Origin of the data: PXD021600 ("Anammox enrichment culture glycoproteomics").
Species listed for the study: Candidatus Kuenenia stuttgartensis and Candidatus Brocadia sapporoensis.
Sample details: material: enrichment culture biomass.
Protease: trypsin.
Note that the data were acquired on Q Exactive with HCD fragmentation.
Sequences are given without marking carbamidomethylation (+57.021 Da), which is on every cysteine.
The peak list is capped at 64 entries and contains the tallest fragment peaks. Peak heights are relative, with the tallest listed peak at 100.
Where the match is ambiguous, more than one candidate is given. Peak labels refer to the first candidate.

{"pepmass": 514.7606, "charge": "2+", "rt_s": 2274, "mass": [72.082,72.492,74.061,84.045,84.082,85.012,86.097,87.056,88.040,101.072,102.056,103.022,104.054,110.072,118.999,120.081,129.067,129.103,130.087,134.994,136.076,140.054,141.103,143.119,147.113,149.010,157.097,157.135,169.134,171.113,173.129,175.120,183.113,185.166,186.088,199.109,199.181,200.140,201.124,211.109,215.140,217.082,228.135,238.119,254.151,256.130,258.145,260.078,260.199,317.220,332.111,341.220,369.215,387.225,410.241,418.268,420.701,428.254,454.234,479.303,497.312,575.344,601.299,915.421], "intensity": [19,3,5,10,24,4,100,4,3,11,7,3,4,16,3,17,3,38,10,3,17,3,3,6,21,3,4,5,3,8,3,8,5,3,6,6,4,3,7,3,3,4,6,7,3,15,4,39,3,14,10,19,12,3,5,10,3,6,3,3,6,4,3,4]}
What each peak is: 147.113 -> y1+ +K; 454.234 -> y4+ +SGY; 601.299 -> y5+ +F; 915.421 -> y8+ +GQE; 171.113 -> b2+ +LG; 129.103 -> y1-H2O+; 130.087 -> y1-NH3+; 420.701 -> y7-H2O++; 143.119 -> a2+; 84.045 -> E-H2O immonium; 84.082 -> K-NH3 immonium; 86.097 -> L/I immonium; 101.072 -> Q immonium; 102.056 -> E immonium; 120.081 -> F immonium; 136.076 -> Y immonium
Sequences that fit:
1. LGQEFSGYK (prob. 99%)
Modifications: none
Chemical formula: C47H69N11O15
Calculated mass: 1027.4975 Da
Error: +8.9 ppm
Bond coverage: 5 of 8
Residues the ladder does not order: Q3-E4, S6-Y8